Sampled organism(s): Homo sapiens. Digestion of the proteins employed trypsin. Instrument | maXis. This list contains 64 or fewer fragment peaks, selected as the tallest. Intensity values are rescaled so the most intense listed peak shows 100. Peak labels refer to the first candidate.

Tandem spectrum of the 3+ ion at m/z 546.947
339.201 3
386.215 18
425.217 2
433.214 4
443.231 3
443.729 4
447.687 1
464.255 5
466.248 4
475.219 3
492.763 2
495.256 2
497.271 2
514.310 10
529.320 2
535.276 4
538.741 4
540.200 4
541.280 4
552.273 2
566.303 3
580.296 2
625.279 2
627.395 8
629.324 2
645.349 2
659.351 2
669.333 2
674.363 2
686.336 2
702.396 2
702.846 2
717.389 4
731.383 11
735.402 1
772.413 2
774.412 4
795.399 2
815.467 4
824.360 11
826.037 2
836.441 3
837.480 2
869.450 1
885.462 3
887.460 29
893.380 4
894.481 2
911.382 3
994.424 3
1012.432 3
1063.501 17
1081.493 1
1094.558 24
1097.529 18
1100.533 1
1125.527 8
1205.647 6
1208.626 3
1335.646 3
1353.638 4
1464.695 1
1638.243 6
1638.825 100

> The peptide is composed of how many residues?
Length: 13 residues.

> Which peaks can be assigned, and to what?
prec = 1638.83, a9 = 1097.53, y3 = 386.22, b6 = 824.36, y4 = 514.31, y5 = 627.40, b9 = 1125.53, b3 = 433.21, prec-17^3+ = 541.28, y7 = 815.47, b7-18 = 893.38, b7 = 911.38, b8 = 1012.43, b8-18 = 994.42, y11 = 1335.65, b4 = 580.30, b7-17^2+ = 447.69, b12 = 1464.70

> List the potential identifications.
FREFEDSTLKPNR
How sure: confident
Could also be: none

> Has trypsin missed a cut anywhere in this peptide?
1, located after R2.

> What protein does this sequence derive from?
Versican core protein (VCAN, P13611), residues 2524 to 2536.

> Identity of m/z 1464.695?
At m/z 1464.695: b12, corresponding to the first 12 residues (FREFEDSTLKPN), charge 1+.

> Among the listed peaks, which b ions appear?
b3, b4, b6, b7, b8, b9 and b12.